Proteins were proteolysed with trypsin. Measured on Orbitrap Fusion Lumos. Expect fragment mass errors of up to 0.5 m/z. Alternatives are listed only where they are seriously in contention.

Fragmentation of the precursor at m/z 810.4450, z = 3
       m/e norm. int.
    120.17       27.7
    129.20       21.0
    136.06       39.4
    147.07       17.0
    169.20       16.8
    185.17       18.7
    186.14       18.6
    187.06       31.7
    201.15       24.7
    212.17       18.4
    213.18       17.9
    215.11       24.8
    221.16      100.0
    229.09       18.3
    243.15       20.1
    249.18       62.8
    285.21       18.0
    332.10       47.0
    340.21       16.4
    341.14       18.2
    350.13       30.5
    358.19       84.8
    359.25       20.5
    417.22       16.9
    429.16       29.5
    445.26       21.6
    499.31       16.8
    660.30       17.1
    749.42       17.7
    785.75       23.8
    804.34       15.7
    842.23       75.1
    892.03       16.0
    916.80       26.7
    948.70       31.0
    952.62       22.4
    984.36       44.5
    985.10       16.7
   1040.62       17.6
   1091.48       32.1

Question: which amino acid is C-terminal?
Lysine (K).

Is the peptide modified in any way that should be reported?
Yes. To report: oxidation on M16.

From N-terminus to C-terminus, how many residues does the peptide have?
Length: 22 residues.

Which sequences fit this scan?
TFTIANVIADLQRPTM[Oxidation]VLAPNK
Confidence: confident

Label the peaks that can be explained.
221.16 a2 | 358.19 y3 | 842.23 y15++ | 249.18 b2 | 332.10 b3-H2O | 984.36 y18++ | 1091.48 y20++ | 948.70 y17++ | 350.13 b3 | 429.16 y4 | 120.17 F immonium | 215.11 y4++ | 785.75 y14++ | 445.26 b4-H2O or y8++ | 129.20 y1-H2O | 359.25 y3 iso1 | 243.15 y2-H2O | 341.14 y3-NH3 | 1040.62 y19++ | 147.07 y1 | 340.21 y3-H2O